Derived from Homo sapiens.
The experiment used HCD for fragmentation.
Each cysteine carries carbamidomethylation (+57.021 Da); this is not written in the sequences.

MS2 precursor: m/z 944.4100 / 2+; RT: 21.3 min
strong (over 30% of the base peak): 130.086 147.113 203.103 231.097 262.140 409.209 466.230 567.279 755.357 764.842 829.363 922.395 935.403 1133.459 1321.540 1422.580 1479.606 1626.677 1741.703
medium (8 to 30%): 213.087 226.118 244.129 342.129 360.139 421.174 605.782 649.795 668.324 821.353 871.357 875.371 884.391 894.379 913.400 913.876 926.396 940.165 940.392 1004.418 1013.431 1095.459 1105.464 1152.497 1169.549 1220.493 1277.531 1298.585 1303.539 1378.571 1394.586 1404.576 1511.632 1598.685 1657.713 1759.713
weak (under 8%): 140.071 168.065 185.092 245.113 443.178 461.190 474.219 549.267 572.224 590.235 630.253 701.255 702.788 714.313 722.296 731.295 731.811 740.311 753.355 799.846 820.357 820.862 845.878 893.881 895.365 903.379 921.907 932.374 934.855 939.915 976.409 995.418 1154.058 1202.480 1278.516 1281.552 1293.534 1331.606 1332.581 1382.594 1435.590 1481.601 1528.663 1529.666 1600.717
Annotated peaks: [(147.113, "y(1) +K"), (262.140, "y(2) +D"), (409.209, "y(3) +F"), (466.230, "y(4) +G"), (567.279, "y(5) +T"), (668.324, "y(6) +T"), (755.357, "y(7) +S"), (884.391, "y(8) +E"), (1013.431, "y(9) +E"), (1169.549, "y(10) +R"), (1298.585, "y(11) +E"), (649.795, "y(11)²⁺"), (714.313, "y(12)²⁺ +E"), (1528.663, "y(13) +T"), (764.842, "y(13)²⁺"), (1657.713, "y(14) +E"), (829.363, "y(14)²⁺"), (893.881, "y(15)²⁺ +E"), (231.097, "b(2) +TE"), (360.139, "b(3) +E"), (461.190, "b(4) +T"), (590.235, "b(5) +E"), (875.371, "b(7) +ER"), (1004.418, "b(8) +E"), (1133.459, "b(9) +E"), (1220.493, "b(10) +S"), (1321.540, "b(11) +T"), (1422.580, "b(12) +T"), (1479.606, "b(13) +G"), (740.311, "b(13)²⁺"), (1626.677, "b(14) +F"), (1741.703, "b(15) +D"), (871.357, "b(15)²⁺"), (130.086, "y(1)-NH3"), (244.129, "y(2)-H2O"), (245.113, "y(2)-NH3"), (549.267, "y(5)-H2O"), (1281.552, "y(11)-NH3"), (820.357, "y(14)-H2O²⁺"), (213.087, "b(2)-H2O"), (342.129, "b(3)-H2O"), (443.178, "b(4)-H2O"), (572.224, "b(5)-H2O"), (701.255, "b(6)-H2O"), (1202.480, "b(10)-H2O"), (1303.539, "b(11)-H2O"), (1404.576, "b(12)-H2O"), (702.788, "b(12)-H2O²⁺"), (731.295, "b(13)-H2O²⁺"), (203.103, "a(2)"), (1105.464, "a(9)"), (1394.586, "a(12)"), (1598.685, "a(14)"), (935.403, "precursor-H2O²⁺"), (421.174, "internal TGFD"), (820.862, "y(14)-H2O²⁺ isotope"), (894.379, "y(15)²⁺ isotope")]
Putative IDs: {"TEETEEREESTTGFDK": "99%"}
Modified residues: none
Formula: C76H118N20O36
Mass error: +2.0 ppm
Matched intensity: 78%
Cleavages seen: 15 of 15
Source protein: Thyroid hormone receptor-associated protein 3 (THRAP3, Q9Y2W1)
Protein positions: 796-811
Order not fixed by the main ion series: none